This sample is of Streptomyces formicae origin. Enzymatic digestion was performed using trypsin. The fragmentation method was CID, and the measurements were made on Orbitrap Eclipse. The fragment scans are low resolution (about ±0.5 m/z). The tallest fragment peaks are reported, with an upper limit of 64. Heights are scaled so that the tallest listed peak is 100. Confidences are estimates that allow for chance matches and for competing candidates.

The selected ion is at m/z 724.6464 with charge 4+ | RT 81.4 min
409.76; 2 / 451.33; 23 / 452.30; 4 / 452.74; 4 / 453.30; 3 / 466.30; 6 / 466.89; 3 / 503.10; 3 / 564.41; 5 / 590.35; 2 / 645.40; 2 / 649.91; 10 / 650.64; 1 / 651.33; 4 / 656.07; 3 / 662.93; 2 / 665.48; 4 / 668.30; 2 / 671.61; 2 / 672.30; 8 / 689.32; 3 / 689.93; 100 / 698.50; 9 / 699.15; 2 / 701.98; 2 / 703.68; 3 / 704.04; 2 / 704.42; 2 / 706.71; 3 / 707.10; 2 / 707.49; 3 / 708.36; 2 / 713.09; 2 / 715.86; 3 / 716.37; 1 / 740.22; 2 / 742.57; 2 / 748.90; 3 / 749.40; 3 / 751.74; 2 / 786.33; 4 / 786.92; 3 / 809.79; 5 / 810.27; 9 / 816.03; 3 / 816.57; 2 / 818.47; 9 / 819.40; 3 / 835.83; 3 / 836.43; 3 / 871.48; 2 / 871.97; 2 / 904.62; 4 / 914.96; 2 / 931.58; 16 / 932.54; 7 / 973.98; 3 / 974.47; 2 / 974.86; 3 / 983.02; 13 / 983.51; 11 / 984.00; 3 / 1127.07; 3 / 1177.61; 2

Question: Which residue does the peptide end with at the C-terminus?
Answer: Lysine, i.e. K.

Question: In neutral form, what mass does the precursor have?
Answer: M = (m/z − 1.00728) × 4 = 2894.556 Da.

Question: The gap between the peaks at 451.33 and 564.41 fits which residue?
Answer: Measured gap 113.08 versus residue mass 113.08: a match to leucine or isoleucine (L/I).

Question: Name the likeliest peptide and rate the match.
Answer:
#1 [TMTpro]-VDAVEIPDDQNAVASYPAATLK[TMTpro] (99%)

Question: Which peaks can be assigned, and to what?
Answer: 451.33 [y1 +K[TMTpro]], 564.41 [y2 +L], 665.48 [y3 +T], 904.62 [y6 +PAA], 698.50 [y11^2], 983.02 [y16^2], 590.35 [b3 +[TMTpro]-VDA], 818.47 [b5 +VE], 931.58 [b6 +I], 452.30 [y1+i], 932.54 [b6+i]

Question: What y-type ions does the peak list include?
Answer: y1, y2, y3, y6, y11 and y16.